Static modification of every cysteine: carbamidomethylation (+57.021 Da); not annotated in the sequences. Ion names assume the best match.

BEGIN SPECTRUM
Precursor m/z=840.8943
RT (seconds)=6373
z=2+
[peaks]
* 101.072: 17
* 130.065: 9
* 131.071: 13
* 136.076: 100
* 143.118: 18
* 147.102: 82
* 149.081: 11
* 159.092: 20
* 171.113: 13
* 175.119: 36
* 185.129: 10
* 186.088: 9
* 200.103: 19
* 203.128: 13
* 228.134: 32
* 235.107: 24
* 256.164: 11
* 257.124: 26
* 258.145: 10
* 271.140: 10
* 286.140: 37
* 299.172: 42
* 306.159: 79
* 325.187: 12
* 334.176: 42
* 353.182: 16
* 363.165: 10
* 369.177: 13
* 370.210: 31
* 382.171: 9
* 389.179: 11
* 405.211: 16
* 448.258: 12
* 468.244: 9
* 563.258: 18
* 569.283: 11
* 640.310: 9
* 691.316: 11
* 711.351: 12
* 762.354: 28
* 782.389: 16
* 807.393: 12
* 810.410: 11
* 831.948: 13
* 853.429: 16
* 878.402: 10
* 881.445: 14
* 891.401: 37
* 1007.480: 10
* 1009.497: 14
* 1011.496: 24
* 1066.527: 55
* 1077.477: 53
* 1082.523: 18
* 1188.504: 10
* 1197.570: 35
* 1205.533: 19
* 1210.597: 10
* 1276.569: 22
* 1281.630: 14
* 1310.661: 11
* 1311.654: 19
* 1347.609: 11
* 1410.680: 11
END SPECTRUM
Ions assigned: y1+ (175.119) | y2+ (306.159) | y5+ (563.258) | y6+ (691.316) | y7+ (762.354) | y8+ (891.401) | y9+ (1077.477) | y10+ (1205.533) | y11+ (1276.569) | y12+ (1347.609) | b2+ (171.113) | b3+ (334.176) | b4+ (405.211) | y10-NH3+ (1188.504) | a2+ (143.118) | int(AAQ) (271.140) | imm. Q (101.072) | imm. Y (136.076) | imm. W (159.092)
Sequence: GIYAAQWEAQAADMR [99%]
Elemental formula: C73H109N21O23S | Theoretical neutral mass: 1679.7726 Da | Precursor mass error: +0.9 ppm | Explained intensity: 41% | Bonds covered: 11 of 14 | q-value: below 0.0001 | Order not shown by the fragments: G1-I2, A11-D13
Likely also present: LNAALMGGAASTFATQR, charge 2, m/z 840.44; its peaks: b2+ (228.134) | b3+ (299.172) | b4+ (370.210) | y7+ (810.410) | y8+ (881.445) | y11+ (1066.527) | y12+ (1197.570)

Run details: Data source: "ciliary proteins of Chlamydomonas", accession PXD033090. In terms of species, the sample is from Chlamydomonas reinhardtii. The sample: strain: 21gr (CC-1690, mt+); genotype: wild type; material: cilia. The digest was prepared with trypsin. The fragmentation method was HCD, and the measurements were made on Q Exactive HF.